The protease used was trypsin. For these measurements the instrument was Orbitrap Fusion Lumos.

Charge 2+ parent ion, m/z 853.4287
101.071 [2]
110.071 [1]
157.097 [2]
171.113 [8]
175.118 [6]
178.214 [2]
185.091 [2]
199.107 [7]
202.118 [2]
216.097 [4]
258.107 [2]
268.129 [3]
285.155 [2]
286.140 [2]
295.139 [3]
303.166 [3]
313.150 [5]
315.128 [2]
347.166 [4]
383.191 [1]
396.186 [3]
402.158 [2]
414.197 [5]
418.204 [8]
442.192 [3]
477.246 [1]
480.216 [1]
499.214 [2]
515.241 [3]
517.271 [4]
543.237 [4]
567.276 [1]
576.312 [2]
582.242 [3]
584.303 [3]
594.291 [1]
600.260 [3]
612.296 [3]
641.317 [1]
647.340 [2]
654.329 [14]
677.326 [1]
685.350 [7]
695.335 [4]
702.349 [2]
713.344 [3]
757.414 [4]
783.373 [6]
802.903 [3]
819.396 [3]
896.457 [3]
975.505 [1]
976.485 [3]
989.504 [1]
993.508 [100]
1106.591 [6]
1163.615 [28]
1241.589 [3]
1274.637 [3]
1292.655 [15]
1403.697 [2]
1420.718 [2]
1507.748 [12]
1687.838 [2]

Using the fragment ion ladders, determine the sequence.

Precursor m/z 853.4287 at 2+ works out to 1704.843 Da neutral mass.

y fragments, read from the C-terminus, starting with one water and one proton (19.018):
y1 175.118: +156.100 = R
y3 347.166: +172.048 = possibly D + G (order not shown)
y4 418.204: +71.038 = A
y5 517.271: +99.067 = V
y6 654.329: +137.058 = H
y7 783.373: +129.044 = E
y8 896.457: +113.084 = L/I
y9 993.508: +97.051 = P
y10 1106.591: +113.083 = L/I
y11 1163.615: +57.024 = G
y12 1292.655: +129.040 = E
y13 1420.718: +128.063 = Q
y14 1507.748: +87.030 = S
Mass difference, last y ion to MH+: 198.10 = possibly P + T (order not shown)

Series: b; read from: N-terminus; start: a proton (1.007):
b2 199.107: +198.100 = possibly P + T (order not shown)
b3 286.140: +87.033 = S
b4 414.197: +128.057 = Q
b5 543.237: +129.040 = E
b6 600.260: +57.023 = G
b7 713.344: +113.084 = L/I

From these steps alone: <gap 198.100>SQEGLPLEHVA<gap 172.048>R. L = Leu or Ile.

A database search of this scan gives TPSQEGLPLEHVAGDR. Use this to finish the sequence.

198.100: TP, 198.100 by calculation
172.048: GD, 172.048 by calculation
The peptide's calculated mass is 1704.843 Da.

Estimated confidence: 0.99
Assignments: imm Q 101.071, imm H 110.071, int PS-CO 157.097, a2 171.113, y1 175.118, int PS 185.091, b2 199.107, int SQ 216.097, int QE 258.107, b3-H2O 268.129, b3 286.140, int PSQ-H2O 295.139, int PSQ 313.150, int QEG 315.128, y3 347.166, b4-H2O 396.186, int SQEG 402.158, b4 414.197, y4 418.204, int PSQE 442.192, int PLEH 477.246, int PSQEG 499.214, a5 515.241, y5 517.271, b5 543.237, int PLEHV 576.312, b6 600.260, int PSQEGL 612.296, y6 654.329, a7 685.350, b7-H2O 695.335, y13-NH3++ 702.349, b7 713.344, y7 783.373, y15++ 802.903, y8 896.457, y9-H2O 975.505, y9-NH3 976.485, y9 993.508, y10 1106.591, y11 1163.615, y12-H2O 1274.637, y12 1292.655, y13-NH3 1403.697, y13 1420.718, y14 1507.748